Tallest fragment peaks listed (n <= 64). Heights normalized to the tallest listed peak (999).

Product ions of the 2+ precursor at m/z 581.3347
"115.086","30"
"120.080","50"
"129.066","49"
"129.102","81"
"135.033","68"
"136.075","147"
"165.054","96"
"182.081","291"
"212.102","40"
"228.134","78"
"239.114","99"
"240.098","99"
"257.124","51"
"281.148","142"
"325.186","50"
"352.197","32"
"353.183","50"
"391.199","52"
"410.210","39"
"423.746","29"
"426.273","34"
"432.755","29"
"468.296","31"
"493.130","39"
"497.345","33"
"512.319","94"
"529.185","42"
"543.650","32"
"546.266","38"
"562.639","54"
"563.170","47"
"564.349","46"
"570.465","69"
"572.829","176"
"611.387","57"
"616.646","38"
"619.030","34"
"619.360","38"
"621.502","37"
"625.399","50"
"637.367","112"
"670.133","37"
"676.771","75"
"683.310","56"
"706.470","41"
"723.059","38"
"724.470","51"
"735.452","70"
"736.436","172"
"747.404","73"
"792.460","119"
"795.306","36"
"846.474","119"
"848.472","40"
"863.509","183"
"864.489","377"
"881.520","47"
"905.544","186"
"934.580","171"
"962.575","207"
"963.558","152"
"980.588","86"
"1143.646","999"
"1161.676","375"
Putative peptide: QQIGKVVQVY
Posterior probability: 99%
Modified residues: none | Theoretical neutral mass: 1160.6554 Da | Precursor mass error: -0.4 ppm | Share of listed intensity explained: 42% | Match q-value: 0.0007 | Observed mass: 1160.655 Da
Identified fragments:
864.489,b8-NH3
182.081,y1
962.575,b9-H2O
905.544,y8
863.509,b8-H2O
736.436,b7-NH3
963.558,b9-NH3
136.075,imm. Y
281.148,y2
792.460,y7
637.367,b6-NH3
239.114,b2-H2O
240.098,b2-NH3
980.588,b9
228.134,int. VQ
391.199,y3-H2O
257.124,b2
353.183,b3-NH3
881.520,b8
426.273,int. VVQV
352.197,b3-H2O

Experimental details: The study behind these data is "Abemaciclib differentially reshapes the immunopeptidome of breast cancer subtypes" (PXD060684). In terms of species, the sample is from Homo sapiens. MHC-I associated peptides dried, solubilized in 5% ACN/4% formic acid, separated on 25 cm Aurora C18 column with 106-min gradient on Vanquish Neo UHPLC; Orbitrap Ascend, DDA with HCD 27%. The sample: strain: CAMA-1; material: cell line; health: breast adenocarcinoma (HR+); treatment: abemaciclib. A protease was not used on the sample before the peptides were measured. Tandem mass spectra were obtained on LTQ FT.